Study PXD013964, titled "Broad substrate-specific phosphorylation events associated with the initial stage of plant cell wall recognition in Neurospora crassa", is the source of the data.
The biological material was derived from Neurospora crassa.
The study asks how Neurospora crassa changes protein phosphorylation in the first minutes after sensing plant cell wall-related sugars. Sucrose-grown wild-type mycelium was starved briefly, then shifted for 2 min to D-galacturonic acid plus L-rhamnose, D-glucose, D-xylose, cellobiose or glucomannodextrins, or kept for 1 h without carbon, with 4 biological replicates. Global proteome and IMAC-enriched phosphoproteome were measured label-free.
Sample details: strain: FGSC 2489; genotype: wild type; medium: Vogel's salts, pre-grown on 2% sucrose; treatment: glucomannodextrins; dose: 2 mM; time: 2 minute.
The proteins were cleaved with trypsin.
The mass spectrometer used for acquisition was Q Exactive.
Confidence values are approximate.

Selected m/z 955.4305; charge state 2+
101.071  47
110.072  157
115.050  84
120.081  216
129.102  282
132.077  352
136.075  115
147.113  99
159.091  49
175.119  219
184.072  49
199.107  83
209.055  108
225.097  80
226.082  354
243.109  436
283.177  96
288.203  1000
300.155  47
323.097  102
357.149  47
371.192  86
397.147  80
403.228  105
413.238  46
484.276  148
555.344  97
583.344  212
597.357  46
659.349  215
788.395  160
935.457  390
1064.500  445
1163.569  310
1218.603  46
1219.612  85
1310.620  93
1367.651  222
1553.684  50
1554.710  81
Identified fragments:
- y1, 175.119
- y2, 288.203
- y3, 403.228
- y6, 659.349
- y7, 788.395
- y8, 935.457
- y9, 1064.500
- y10, 1163.569
- y11, 1310.620
- y12, 1367.651
- b2, 243.109
- b3, 357.149
- b2-H2O, 225.097
- b2-NH3, 226.082
- b4-NH3, 397.147
- int. ADL, 300.155
- int. AADL, 371.192
- imm. Q, 101.071
- imm. F, 120.081
Shortlist:
#1 NQNGEGFVEFENAADLR (90%)
Modified residues: none
Precursor mass error: -7.2 ppm
Cleavages seen: 12 of 16
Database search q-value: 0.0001
Species: Neurospora crassa
Order taken from the database: N1-Q2, G4-E5, N12-A14